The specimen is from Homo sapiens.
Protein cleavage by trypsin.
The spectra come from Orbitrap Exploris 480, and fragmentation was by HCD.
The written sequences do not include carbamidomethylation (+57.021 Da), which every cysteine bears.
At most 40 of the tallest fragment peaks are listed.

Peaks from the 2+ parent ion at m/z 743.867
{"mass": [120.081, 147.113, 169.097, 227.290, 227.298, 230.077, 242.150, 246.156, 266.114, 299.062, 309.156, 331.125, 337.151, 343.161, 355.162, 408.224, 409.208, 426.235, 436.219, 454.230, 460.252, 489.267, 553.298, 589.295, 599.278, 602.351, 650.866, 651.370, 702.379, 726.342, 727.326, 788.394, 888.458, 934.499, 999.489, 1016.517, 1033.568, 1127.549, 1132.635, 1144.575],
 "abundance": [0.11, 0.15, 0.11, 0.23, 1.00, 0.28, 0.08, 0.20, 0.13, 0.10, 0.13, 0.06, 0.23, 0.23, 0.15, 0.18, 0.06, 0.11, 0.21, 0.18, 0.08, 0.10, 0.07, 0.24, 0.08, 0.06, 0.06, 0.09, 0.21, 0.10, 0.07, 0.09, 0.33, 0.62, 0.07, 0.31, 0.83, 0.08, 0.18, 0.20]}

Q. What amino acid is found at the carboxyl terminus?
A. The residue is arginine (R).

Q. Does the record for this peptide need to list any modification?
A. No, nothing to report.

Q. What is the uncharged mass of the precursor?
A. The expression (m/z − 1.00728) × 2 evaluates to 1485.719 Da.

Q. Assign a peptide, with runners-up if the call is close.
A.
- NDLQQWIEVDAR (firm)

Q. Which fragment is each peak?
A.
230.077,b2
246.156,y2
343.161,b3
436.219,y7-17^2
460.252,y4
589.295,y5
599.278,b5
702.379,y6
888.458,y7
999.489,y8-17
1016.517,y8
1127.549,y9-17
1144.575,y9

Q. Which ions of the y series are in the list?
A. y2, y4, y5, y6, y7, y8 and y9.

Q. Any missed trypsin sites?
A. Missed cleavages: none.